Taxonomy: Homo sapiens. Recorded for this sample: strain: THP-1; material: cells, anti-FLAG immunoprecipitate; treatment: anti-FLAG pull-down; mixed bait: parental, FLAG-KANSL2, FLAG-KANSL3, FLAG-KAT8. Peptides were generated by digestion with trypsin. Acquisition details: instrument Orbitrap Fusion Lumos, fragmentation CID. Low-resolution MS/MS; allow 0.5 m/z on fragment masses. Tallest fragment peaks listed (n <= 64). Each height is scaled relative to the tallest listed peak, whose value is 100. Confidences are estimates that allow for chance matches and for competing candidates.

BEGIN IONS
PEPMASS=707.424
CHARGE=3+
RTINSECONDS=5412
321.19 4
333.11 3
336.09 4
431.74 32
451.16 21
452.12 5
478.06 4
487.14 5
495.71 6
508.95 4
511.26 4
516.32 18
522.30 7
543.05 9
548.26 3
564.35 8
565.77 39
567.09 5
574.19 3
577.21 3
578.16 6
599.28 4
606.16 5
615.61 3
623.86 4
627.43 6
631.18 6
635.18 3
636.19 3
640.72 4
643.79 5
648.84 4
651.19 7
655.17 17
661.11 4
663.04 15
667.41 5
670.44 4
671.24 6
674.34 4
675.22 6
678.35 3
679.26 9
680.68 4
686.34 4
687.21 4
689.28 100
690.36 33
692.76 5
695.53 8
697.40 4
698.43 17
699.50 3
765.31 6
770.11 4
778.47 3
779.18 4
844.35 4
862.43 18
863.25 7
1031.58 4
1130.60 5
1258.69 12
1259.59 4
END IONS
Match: [TMTpro]-LLESGGGLVQPGGSLK[TMTpro]
How sure: 99%
PTMs: a TMTpro tag on the N-terminus and a TMTpro tag on K16 | Elemental formula: C82[13C]14H164N20[15N]4O28 | Monoisotopic mass: 2119.2498 Da | Explained intensity: 32% | Bond coverage: 7 of 15 | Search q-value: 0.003 | Stretches of unproven order: L1-L8
Assigned peaks: 431.74 = y6 2+ | 451.16 = y1 | 452.12 = y1 13C | 516.32 = b8 2+ | 564.35 = y2 | 565.77 = b9 2+ | 651.19 = y3 | 765.31 = y5 | 862.43 = y6 | 863.25 = y6 13C | 1031.58 = b8 | 1130.60 = b9 | 1258.69 = b10